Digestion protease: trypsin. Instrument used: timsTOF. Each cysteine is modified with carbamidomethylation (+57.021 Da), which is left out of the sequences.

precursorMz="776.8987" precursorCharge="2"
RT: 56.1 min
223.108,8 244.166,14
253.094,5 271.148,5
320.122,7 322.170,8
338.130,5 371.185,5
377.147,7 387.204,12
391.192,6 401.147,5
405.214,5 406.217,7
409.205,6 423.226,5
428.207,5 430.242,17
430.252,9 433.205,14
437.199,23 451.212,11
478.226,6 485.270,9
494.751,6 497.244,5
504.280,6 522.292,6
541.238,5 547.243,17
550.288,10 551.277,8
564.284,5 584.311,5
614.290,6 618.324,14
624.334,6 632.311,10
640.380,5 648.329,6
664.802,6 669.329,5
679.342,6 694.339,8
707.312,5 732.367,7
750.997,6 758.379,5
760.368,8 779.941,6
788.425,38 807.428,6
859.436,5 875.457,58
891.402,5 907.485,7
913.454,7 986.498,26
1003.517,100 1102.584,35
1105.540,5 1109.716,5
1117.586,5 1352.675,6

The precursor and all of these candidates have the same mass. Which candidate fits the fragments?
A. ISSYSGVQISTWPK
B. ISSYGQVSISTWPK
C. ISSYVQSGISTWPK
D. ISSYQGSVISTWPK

Candidate C: ISSYVQSGISTWPK. Count of matched b and y ions: 7 for A, 6 for B, 10 for C and 6 for D.

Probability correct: 99%
Marked peaks: 244.166: y2+, 430.242: y3+, 618.324: y5+, 788.425: y7+, 875.457: y8+, 1003.517: y9+, 1102.584: y10+, 1352.675: y12+, 451.212: b4+, 550.288: b5+, 986.498: y9-NH3+, 433.205: b4-H2O+, 1105.540: b11-H2O+, 522.292: a5+, 320.122: int SSY-H2O, 338.130: int SSY, 437.199: int SSYV, 478.226: int SYVQ